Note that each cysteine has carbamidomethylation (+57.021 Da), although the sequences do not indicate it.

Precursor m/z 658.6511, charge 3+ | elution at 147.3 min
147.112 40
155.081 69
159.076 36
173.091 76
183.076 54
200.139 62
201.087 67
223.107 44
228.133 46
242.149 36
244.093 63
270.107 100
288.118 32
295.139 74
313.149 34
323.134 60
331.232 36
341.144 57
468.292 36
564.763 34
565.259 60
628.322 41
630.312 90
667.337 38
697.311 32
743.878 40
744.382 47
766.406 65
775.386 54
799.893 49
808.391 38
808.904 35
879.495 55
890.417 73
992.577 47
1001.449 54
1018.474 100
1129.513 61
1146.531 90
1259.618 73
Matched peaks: y1 (147.112) | y3 (331.232) | y4 (468.292) | y5 (628.322) | y6 (775.386) | y7 (890.417) | y8 (1018.474) | y9 (1146.531) | y10 (1259.618) | y10^2 (630.312) | y12^2 (743.878) | y13^2 (808.391) | b2 (201.087) | b3 (288.118) | y8-NH3 (1001.449) | y9-NH3 (1129.513) | y9-H2O^2 (564.763) | y9-NH3^2 (565.259) | b2-H2O (183.076) | b3-H2O (270.107) | b4-H2O (341.144) | b7-H2O (697.311) | a2 (173.091) | internal-AS (159.076) | internal-NI-CO (200.139) | internal-NI (228.133) | internal-LQ (242.149) | internal-EN (244.093) | y12^2 13C (744.382)
Candidate sequences: {"EASAENILQQDFCHAIK": 0.99}
Mods: only the fixed ones; Molecular formula: C84H132N24O29S; Bond coverage: 13 of 16; Protein match: Polyribonucleotide nucleotidyltransferase 1, mitochondrial (PNPT1, Q8TCS8)

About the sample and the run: The sample was prepared from Homo sapiens. Experimental condition: strain: K562; treatment: none (nuclear proteome); extract: nuclear extract, FASP digest; method: label-free, SAX fractionation; fraction: SAX pH 6. Which fragmentation method? HCD.